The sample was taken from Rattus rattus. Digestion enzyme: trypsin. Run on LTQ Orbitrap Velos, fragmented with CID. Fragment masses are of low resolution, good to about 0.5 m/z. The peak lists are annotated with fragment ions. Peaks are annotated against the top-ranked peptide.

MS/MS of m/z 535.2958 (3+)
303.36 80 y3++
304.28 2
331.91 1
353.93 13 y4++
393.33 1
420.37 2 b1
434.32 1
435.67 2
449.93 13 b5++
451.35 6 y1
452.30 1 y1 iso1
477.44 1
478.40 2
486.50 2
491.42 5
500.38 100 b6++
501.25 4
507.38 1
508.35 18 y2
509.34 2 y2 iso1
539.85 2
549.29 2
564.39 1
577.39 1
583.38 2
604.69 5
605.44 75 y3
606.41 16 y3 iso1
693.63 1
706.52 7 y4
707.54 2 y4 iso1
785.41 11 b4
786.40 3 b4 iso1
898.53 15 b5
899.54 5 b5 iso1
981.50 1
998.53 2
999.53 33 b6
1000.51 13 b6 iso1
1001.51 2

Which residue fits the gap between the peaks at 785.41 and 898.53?
Subtraction gives 113.12, which matches the residue mass of leucine or isoleucine (L/I) (113.08).

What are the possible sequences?
(itraq8)-DYSDITPGK(itraq8), 0.99

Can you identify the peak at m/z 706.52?
For m/z 706.52, the assignment is y4: the last 4 residues (TPGK), charge 1+.